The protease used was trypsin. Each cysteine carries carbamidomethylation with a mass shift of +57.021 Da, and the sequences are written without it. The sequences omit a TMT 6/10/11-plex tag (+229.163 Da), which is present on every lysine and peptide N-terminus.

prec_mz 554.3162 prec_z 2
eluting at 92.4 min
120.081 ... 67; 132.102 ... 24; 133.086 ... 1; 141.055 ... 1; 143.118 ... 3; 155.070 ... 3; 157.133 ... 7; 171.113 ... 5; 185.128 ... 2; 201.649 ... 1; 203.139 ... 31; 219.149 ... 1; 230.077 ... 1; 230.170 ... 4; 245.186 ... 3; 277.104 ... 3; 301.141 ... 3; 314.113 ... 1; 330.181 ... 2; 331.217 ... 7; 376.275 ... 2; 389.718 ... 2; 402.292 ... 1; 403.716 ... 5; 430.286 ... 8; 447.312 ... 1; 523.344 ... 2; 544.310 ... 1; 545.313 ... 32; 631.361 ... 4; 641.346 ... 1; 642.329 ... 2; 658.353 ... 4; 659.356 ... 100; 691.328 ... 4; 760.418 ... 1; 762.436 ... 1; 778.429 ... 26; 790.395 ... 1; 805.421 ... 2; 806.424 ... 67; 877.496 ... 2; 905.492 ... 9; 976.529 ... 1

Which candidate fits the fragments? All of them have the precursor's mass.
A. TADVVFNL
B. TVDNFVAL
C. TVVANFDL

Chosen: B (TVDNFVAL). The number of matched b and y ions is 3 for A, 9 for B and 4 for C.

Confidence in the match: 0.99
Ion assignments: immonium F (120.081); y1 (132.102); int(VA-CO) (143.118); int(VA) (171.113); y2-H2O (185.128); y2 (203.139); int(DN) (230.077); cleaved tag (230.170); b1 (331.217); a2 (402.292); b2 (430.286); b3 (545.313); a4 (631.361); b4-H2O (641.346); b4-NH3 (642.329); b4 (659.356); a5 (778.429); b5 (806.424); a6 (877.496); b6 (905.492); b7 (976.529)